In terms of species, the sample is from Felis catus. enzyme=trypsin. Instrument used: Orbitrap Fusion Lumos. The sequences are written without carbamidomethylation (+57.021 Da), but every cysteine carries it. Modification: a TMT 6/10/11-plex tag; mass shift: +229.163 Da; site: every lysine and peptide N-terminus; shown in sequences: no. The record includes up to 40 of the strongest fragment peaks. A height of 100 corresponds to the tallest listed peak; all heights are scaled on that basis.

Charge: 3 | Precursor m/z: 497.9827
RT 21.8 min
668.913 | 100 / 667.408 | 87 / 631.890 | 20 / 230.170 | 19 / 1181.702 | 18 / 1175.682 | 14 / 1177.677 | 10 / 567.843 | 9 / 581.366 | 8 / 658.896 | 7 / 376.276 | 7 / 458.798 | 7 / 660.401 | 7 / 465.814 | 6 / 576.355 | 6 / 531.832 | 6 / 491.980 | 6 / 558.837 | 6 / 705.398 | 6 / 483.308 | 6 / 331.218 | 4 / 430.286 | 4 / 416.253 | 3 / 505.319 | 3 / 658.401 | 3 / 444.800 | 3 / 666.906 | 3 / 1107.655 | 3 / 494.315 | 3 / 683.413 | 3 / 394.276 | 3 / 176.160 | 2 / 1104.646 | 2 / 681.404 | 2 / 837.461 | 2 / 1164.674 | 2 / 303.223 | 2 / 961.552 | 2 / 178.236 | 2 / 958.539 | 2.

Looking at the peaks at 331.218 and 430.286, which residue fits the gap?
They sit 99.068 apart, and that matches valine (V) (residue mass 99.068).

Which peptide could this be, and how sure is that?
TVKEAEK [near certain]

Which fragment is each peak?
376.276: y(1)
505.319: y(2)
576.355: y(3)
705.398: y(4)
531.832: y(5)++
581.366: y(6)++
331.218: b(1)
430.286: b(2)
394.276: b(3)++
458.798: b(4)++
494.315: b(5)++
558.837: b(6)++
303.223: a(1)
491.980: precursor-H2O+++
230.170: tag ion